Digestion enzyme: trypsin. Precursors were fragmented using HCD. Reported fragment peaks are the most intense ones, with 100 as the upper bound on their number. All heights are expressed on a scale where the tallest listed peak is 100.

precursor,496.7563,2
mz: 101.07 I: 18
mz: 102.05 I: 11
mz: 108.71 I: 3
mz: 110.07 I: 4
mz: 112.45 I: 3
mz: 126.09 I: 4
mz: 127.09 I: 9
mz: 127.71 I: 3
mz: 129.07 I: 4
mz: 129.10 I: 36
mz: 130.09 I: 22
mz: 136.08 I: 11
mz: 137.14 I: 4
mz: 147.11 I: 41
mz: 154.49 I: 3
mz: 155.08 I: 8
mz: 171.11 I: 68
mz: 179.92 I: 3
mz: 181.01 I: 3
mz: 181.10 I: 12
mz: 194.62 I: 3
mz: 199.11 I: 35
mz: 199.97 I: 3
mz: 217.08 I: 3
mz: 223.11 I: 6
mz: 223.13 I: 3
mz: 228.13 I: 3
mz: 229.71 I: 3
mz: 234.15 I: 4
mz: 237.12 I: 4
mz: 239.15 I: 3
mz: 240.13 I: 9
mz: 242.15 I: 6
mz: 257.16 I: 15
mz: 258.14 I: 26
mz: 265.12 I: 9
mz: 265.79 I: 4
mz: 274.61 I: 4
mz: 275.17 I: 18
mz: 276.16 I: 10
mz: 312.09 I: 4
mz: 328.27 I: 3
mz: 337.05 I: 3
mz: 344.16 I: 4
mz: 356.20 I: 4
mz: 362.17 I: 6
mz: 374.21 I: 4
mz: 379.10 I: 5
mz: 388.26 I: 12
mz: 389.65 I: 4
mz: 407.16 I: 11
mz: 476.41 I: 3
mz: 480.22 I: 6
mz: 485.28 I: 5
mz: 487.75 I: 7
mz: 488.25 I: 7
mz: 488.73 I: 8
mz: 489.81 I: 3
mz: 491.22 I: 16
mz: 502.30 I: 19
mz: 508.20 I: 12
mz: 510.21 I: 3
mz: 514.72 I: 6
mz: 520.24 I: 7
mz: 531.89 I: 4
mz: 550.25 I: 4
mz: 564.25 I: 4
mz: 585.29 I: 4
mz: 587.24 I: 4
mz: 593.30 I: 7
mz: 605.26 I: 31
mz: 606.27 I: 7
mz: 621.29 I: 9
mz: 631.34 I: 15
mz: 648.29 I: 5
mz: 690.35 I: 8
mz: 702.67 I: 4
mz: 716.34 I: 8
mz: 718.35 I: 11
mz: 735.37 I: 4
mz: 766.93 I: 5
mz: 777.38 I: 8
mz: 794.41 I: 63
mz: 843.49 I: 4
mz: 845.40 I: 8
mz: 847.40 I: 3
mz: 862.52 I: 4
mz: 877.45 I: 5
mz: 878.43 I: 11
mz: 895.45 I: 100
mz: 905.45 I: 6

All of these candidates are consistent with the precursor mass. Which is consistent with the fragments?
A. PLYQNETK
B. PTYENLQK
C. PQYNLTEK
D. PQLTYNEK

Chosen: B (PTYENLQK). How many b and y ions does each candidate match? 3 for A, 12 for B, 3 for C and 3 for D.

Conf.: secure
Matched peaks: 147.11: y(1) +K, 275.17: y(2) +Q, 388.26: y(3) +L, 502.30: y(4) +N, 631.34: y(5) +E, 794.41: y(6) +Y, 895.45: y(7) +T, 199.11: b(2) +PT, 362.17: b(3) +Y, 491.22: b(4) +E, 605.26: b(5) +N, 718.35: b(6) +L, 129.10: y(1)-H2O, 130.09: y(1)-NH3, 257.16: y(2)-H2O, 258.14: y(2)-NH3, 485.28: y(4)-NH3, 777.38: y(6)-NH3, 877.45: y(7)-H2O, 878.43: y(7)-NH3, 181.10: b(2)-H2O, 344.16: b(3)-H2O, 587.24: b(5)-H2O, 171.11: a(2), 690.35: a(6), 487.75: prec-H2O 2+, 488.25: prec-NH3 2+, 228.13: int(NL), 237.12: int(TY-CO), 242.15: int(LQ), 265.12: int(TY), 356.20: int(NLQ), 407.16: int(YEN), 508.20: int(TYEN), 520.24: int(YENL), 101.07: Q immonium, 102.05: E immonium, 136.08: Y immonium